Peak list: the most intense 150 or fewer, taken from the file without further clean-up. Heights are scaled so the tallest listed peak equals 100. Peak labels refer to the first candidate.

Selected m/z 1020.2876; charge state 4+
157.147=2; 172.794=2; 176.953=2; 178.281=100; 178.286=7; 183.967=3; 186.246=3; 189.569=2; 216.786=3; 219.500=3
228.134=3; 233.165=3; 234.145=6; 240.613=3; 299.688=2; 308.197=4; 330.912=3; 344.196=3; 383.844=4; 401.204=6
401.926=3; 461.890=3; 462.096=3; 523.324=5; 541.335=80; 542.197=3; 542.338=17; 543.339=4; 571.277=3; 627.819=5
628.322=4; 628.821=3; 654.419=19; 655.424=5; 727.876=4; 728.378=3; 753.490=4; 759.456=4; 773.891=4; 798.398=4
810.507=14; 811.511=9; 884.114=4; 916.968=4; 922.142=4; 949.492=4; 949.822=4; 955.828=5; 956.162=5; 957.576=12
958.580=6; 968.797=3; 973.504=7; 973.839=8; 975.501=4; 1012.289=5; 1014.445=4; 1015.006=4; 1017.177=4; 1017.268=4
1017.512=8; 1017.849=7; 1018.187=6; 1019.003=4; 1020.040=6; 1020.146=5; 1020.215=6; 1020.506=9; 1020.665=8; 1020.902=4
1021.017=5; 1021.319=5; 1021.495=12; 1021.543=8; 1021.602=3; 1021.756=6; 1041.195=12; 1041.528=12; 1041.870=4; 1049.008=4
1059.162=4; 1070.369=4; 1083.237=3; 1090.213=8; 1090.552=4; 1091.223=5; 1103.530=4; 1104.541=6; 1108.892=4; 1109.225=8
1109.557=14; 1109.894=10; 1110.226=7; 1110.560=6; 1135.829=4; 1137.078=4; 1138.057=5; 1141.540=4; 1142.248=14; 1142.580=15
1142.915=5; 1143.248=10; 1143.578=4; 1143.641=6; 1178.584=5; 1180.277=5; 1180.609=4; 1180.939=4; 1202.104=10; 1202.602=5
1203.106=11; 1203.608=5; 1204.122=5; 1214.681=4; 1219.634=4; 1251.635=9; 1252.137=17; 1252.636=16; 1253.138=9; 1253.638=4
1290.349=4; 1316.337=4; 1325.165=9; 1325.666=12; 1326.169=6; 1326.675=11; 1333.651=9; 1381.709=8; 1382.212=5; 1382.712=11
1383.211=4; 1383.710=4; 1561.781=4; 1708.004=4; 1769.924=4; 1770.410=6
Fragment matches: y5 = 541.335 | y6 = 654.419 | b24^2+ 13C = 1252.137 | y5 13C = 542.338 | b24^2+ 13C2 = 1252.636 | b32^3+ 13C2 = 1109.557 | y8 = 810.507 | y9 = 957.576 | b25^2+ 13C = 1325.666 | b25^2+ 13C3 = 1326.675 | b23^2+ 13C2 = 1203.106 | b26^2+ 13C2 = 1382.712 | b23^2+ = 1202.104 | b32^3+ 13C3 = 1109.894 | b25^2+ = 1325.165 | b24^2+ 13C3 = 1253.138 | b24^2+ = 1251.635 | y8 13C = 811.511 | b32^3+ 13C = 1109.225 | b26^2+ = 1381.709 | b29^3+ 13C = 1017.512 | b29^3+ 13C2 = 1017.849 | y2 = 234.145 | y9 13C = 958.580 | b29^3+ 13C3 = 1018.187 | precursor^4+ = 1020.040 | int(LTAD) = 401.204 | y11 = 1143.641 | b25^2+ 13C2 = 1326.169 | b26^2+ 13C = 1382.212 | b23^2+ 13C = 1202.602 | b23^2+ 13C3 = 1203.608 | y5-H2O = 523.324 | b11^2+ = 627.819 | y6 13C = 655.424 | b29^3+ = 1017.177 | b26^2+ 13C3 = 1383.211 | y7 = 753.490 | b13^2+ = 727.876 | b11^2+ 13C = 628.322 | y12 = 1214.681 | b32^3+ = 1108.892 | y5 13C2 = 543.339 | b10 = 1141.540 | int(LPP) = 308.197 | b11^2+ 13C2 = 628.821 | b10^2+ = 571.277 | b13^2+ 13C = 728.378
ID: AAYPIHM[+15.9949]INNIVTPSMAGHPSAIVFLTADAFGVLPPISK with an M+1 precursor (probable, 90%)
Molecular formula: C188H294N46O51S2 | Calculated monoisotopic mass: 4076.1268 Da | Bond coverage: 16 of 38 | Order not shown by the fragments: A1-N10, V12-T13, P14-I23, P35-I37, S38-K39

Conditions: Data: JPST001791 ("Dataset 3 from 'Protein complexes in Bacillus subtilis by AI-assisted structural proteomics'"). Taxonomy: Bacillus subtilis subsp. subtilis str. 168. enzyme=trypsin. For these measurements the instrument was Orbitrap Fusion Lumos.